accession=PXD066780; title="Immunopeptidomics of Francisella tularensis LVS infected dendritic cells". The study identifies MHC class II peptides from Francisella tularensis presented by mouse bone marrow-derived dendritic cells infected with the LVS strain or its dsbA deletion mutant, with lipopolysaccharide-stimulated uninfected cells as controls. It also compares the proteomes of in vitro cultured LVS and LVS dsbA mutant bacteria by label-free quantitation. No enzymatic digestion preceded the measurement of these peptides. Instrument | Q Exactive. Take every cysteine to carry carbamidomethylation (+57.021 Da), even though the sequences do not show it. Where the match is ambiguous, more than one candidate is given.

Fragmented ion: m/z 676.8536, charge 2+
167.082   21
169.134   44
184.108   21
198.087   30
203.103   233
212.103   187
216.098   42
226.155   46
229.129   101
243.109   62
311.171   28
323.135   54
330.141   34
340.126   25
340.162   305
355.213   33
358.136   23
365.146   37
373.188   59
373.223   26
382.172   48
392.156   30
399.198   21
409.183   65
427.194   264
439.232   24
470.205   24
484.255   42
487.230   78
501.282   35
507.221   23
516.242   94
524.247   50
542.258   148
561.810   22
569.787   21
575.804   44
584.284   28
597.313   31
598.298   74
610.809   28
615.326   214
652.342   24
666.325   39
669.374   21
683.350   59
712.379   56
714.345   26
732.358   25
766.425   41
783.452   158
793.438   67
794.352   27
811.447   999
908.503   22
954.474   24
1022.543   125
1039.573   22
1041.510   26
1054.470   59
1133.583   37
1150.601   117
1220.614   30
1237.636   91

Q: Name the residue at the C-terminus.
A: That is proline (P).

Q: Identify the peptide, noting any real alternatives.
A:
  KPFQNPVPNQSP: very high, 99%

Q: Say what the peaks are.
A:
203.103	y2
542.258	y5
226.155	b2
373.223	b3
501.282	b4
615.326	b5
712.379	b6
811.447	b7
908.503	b8
1022.543	b9
1150.601	b10
575.804	b10++
1237.636	b11
427.194	y4-H2O
524.247	y5-H2O
355.213	b3-H2O
484.255	b4-NH3
597.313	b5-H2O
598.298	b5-NH3
793.438	b7-H2O
1133.583	b10-NH3
1220.614	b11-NH3
610.809	b11-NH3++
783.452	a7
184.108	NP-CO internal
198.087	QS-H2O internal
212.103	NP internal
216.098	QS internal
243.109	QN internal
311.171	NPV internal
330.141	NQS internal
340.162	QNP internal
373.188	PFQ internal
439.232	QNPV internal
487.230	PFQN internal
584.284	PFQNP internal
683.350	PFQNPV internal

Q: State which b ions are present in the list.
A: b2, b3, b4, b5, b6, b7, b8, b9, b10 and b11.

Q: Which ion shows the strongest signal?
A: The ion b7 accounts for m/z 811.447: the first 7 residues (KPFQNPV), charge 1+.

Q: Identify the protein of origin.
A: Interleukin-4 receptor subunit alpha (Il4r, P16382, Mus musculus), residues 632 to 643.